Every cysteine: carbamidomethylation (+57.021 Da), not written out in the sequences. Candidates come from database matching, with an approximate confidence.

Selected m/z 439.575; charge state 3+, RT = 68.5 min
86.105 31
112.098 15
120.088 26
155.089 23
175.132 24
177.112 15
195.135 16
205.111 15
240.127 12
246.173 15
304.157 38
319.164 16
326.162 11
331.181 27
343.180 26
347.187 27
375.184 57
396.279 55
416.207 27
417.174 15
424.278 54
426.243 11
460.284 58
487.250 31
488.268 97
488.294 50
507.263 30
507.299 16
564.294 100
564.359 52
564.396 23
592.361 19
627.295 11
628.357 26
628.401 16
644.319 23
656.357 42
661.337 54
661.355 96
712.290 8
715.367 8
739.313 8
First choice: RM(ox)ALPAPGFNAR (90%)
Modifications: oxidation on M2
Chemical formula: C57H93N19O15S
Backbone bonds with an ion: 5 of 11
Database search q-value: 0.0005
Neutral mass: 1315.703 Da
Order not shown by the fragments: R1-A3, P5-A6, F9-R12
Ions assigned: 507.263 is y4, 564.294 is y5, 661.337 is y6, 331.181 is y6²⁺, 375.184 is b3, 488.268 is b4, 656.357 is b6, 343.180 is y3-NH3, 644.319 is y6-NH3, 715.367 is y7-NH3, 592.361 is b6-CH4SO, 347.187 is a3

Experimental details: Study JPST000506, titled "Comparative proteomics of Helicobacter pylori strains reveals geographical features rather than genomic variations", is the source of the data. Recorded for this sample: organism: Helicobacter pylori. Proteins were digested with trypsin.